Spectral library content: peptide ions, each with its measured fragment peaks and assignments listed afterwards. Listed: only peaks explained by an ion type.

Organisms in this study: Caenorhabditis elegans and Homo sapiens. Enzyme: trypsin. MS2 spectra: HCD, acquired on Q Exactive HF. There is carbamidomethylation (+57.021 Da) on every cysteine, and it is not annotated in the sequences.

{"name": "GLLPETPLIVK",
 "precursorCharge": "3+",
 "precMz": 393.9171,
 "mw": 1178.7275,
 "peakList": [[84.045, 0.039, "imm(E-18)"], [84.082, 0.096, "imm(K-17)"], [86.097, 1.000, "imm(L/I)"], [102.055, 0.065, "imm(E)"], [129.102, 0.191, "y(1)-18"], [130.086, 0.193, "y(1)-17"], [143.118, 0.771, "a(2)"], [147.113, 0.368, "y(1)"], [171.113, 0.277, "b(2)"], [180.136, 0.017, "y(3)(2+)"], [183.150, 0.169, "int LP-28"], [185.165, 0.074, "int IV-28"], [199.108, 0.229, "int TP"], [199.180, 0.059, "int LL-28"], [211.144, 0.412, "int LP"], [213.088, 0.019, "int ET-18"], [213.160, 0.040, "int IV"], [227.103, 0.372, "int PE"], [227.175, 0.059, "int LL"], [228.172, 0.045, "y(2)-18"], [231.096, 0.021, "int ET"], [246.182, 0.258, "y(2)"], [284.197, 0.085, "b(3)"], [285.205, 0.169, "y(5)(2+)"], [294.181, 0.024, "int TPL-18"], [310.140, 0.110, "int PET-18"], [312.192, 0.066, "int TPL"], [324.229, 0.221, "int LLP"], [328.150, 0.161, "int PET"], [340.185, 0.029, "int LPE"], [353.252, 0.014, "a(4)"], [359.265, 0.150, "y(3)"], [381.248, 0.033, "b(4)"], [423.296, 0.056, "int PLIV"], [425.276, 0.029, "int TPLI"], [439.769, 0.066, "y(8)-18(2+)"], [441.234, 0.043, "int LPET"], [448.777, 0.086, "y(8)(2+)"], [472.350, 0.094, "y(4)"], [510.290, 0.042, "b(5)"], [538.287, 0.042, "int PETPL"], [569.402, 0.202, "y(5)"], [651.371, 0.024, "int PETPLI"], [670.450, 0.068, "y(6)"], [781.485, 0.030, "y(7)-18"], [799.489, 0.054, "y(7)"]]}
P(correct): 99%

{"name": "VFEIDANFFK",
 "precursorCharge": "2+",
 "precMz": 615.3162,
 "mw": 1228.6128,
 "peakList": [[86.097, 0.200, "imm(L/I)"], [87.056, 0.024, "imm(N)"], [102.056, 0.040, "imm(E)"], [120.081, 1.000, "imm(F)"], [129.103, 0.080, "y(1)-18"], [130.087, 0.045, "y(1)-17"], [147.113, 0.100, "y(1)"], [159.077, 0.014, "int DA-28"], [186.088, 0.038, "int AN"], [187.071, 0.025, "int DA"], [201.123, 0.033, "int ID-28"], [215.139, 0.055, "int EI-28"], [219.149, 0.787, "a(2)"], [225.124, 0.029, "int EI-18"], [229.119, 0.026, "int ID"], [234.125, 0.016, "int NF-28"], [243.134, 0.022, "int EI"], [247.144, 0.313, "b(2)"], [249.124, 0.108, "int FE-28"], [262.118, 0.027, "int NF"], [267.148, 0.013, "int FF-28"], [276.174, 0.017, "y(2)-18"], [277.119, 0.137, "int FE"], [277.152, 0.013, "y(2)-17"], [294.181, 0.146, "y(2)"], [295.144, 0.013, "int FF"], [300.157, 0.012, "int IDA"], [301.115, 0.101, "int DAN"], [333.155, 0.049, "int ANF"], [348.193, 0.012, "a(3)"], [376.184, 0.070, "b(3)"], [409.189, 0.021, "int NFF"], [414.198, 0.021, "int IDAN"], [429.199, 0.012, "int EIDA"], [441.250, 0.099, "y(3)"], [448.183, 0.070, "int DANF"], [538.268, 0.022, "y(4)-17"], [555.293, 0.090, "y(4)"], [609.306, 0.014, "y(5)-17"], [626.330, 0.132, "y(5)"], [724.328, 0.026, "y(6)-17"], [741.358, 0.152, "y(6)"], [854.443, 0.151, "y(7)"], [965.473, 0.052, "y(8)-18"], [983.487, 0.156, "y(8)"], [1130.554, 0.052, "y(9)"]]}
P(correct): 99%

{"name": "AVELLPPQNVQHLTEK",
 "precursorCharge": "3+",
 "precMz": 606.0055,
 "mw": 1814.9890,
 "peakList": [[129.102, 0.213, "y(1)-18"], [130.086, 0.116, "y(1)-17"], [143.118, 0.589, "a(2)"], [147.113, 0.191, "y(1)"], [171.113, 0.430, "b(2)"], [258.145, 0.102, "y(2)-18"], [276.155, 0.090, "y(2)"], [300.156, 0.359, "b(3)"], [359.195, 0.087, "y(3)-18"], [377.205, 0.154, "y(3)"], [413.241, 0.110, "b(4)"], [540.273, 0.063, "y(9)-17(2+)"], [597.320, 0.302, "y(10)(2+)"], [627.347, 0.071, "y(5)"], [636.840, 0.116, "y(11)-18(2+)"], [637.329, 0.061, "y(11)-17(2+)"], [645.845, 1.000, "y(11)(2+)"], [664.338, 0.063, "int PPQNVQ"], [968.509, 0.069, "y(8)"], [1193.618, 0.126, "y(10)"], [1290.686, 0.128, "y(11)"]]}
P(correct): 99%